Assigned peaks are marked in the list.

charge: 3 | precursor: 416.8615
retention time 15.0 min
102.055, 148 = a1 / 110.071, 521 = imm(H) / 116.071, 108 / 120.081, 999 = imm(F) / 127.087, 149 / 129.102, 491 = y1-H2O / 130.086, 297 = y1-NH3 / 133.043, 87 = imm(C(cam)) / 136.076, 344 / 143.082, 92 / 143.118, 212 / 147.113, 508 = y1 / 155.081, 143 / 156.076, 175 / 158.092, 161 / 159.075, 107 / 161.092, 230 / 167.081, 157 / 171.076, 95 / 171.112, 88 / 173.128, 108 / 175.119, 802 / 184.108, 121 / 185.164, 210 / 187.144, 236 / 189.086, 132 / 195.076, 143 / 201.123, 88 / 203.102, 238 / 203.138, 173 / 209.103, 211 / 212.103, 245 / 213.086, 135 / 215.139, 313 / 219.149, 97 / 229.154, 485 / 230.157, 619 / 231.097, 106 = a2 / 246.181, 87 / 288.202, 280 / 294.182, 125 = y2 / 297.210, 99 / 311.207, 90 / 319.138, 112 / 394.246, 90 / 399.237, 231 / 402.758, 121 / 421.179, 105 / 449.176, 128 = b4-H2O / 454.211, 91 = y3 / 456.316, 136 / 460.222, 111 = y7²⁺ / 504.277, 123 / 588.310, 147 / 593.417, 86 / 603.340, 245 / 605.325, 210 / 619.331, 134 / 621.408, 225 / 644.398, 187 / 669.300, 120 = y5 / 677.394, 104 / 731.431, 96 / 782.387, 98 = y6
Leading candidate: EEAHLNTC[Carbamidomethyl]FK
How sure: 99%
PTMs: carbamidomethylation on C8 | Monoisotopic mass: 1247.5605 Da | Error: +1.8 ppm | Explained intensity: 29% | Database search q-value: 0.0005 | Neutral mass: 1247.563 Da | Order taken from the database: E1-A3, N6-T7

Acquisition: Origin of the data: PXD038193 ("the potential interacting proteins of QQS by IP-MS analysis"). Origin (species): Arabidopsis thaliana. The sample: material: anthers; time: flower stage 12-15; genotype: wild type; extract: anti-FLAG immunoprecipitation. Protease for the digest: trypsin. These are HCD spectra acquired on LTQ.